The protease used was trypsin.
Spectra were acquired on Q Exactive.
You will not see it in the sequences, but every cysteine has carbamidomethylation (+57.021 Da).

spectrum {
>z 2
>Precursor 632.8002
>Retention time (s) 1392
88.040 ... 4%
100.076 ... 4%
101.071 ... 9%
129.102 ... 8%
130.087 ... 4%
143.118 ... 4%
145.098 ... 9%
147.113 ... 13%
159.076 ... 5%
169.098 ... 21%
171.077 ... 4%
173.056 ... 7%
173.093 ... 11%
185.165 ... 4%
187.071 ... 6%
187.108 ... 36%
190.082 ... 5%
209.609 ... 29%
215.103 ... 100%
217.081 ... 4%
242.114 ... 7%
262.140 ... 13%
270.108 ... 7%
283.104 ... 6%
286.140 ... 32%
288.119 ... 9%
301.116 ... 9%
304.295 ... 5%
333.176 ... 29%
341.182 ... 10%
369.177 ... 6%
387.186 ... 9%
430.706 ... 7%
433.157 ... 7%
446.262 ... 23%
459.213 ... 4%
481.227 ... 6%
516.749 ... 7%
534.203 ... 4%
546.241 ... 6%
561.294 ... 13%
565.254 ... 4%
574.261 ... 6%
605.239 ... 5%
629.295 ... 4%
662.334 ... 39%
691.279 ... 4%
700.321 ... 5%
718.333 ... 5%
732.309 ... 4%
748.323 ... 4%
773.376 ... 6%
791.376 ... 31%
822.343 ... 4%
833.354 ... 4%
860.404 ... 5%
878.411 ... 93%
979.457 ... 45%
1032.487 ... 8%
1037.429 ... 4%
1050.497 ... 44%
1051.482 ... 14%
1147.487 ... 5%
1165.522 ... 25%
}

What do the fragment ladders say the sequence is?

With a charge of 2+, the precursor at m/z 632.8002 amounts to 1263.586 Da as a neutral molecule.

y-ion series, C-terminus onward, starting at 19.018 (water plus a proton):
y1 147.113: +128.095 = K
y2 262.140: +115.027 = D
y3 333.176: +71.036 = A
y4 446.262: +113.086 = L/I
y5 561.294: +115.032 = D
y6 662.334: +101.040 = T
y7 791.376: +129.042 = E
y8 878.411: +87.035 = S
y9 979.457: +101.046 = T
y10 1050.497: +71.040 = A
y11 1165.522: +115.025 = D
How far from the last y ion to MH+? 99.07 = V

b series (read from the N-terminus; start 1.007, a proton):
b2 215.103: +214.096 = a gap that may be D + V (this step gives no order)
b3 286.140: +71.037 = A
b4 387.186: +101.046 = T

The peptide matched here is VDATSETDIADK; its mass is calculated as 1263.583 Da. The ladders do not distinguish L from I.

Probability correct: 0.99
Annotation:
147.113 → y1
262.140 → y2
333.176 → y3
446.262 → y4
561.294 → y5
662.334 → y6
791.376 → y7
878.411 → y8
979.457 → y9
1050.497 → y10
1165.522 → y11
215.103 → b2
286.140 → b3
387.186 → b4
129.102 → y1-H2O
130.087 → y1-NH3
773.376 → y7-H2O
860.404 → y8-H2O
430.706 → y8-H2O 2+
481.227 → y9-H2O 2+
1032.487 → y10-H2O
516.749 → y10-H2O 2+
574.261 → y11-H2O 2+
369.177 → b4-H2O
187.108 → a2
145.098 → int(AT-CO)
159.076 → int(DA-CO)
173.093 → int(AT)
187.071 → int(DA)
217.081 → int(SE)
270.108 → int(DAT-H2O)
288.119 → int(DAT)
433.157 → int(SETD)
88.040 → imm(D)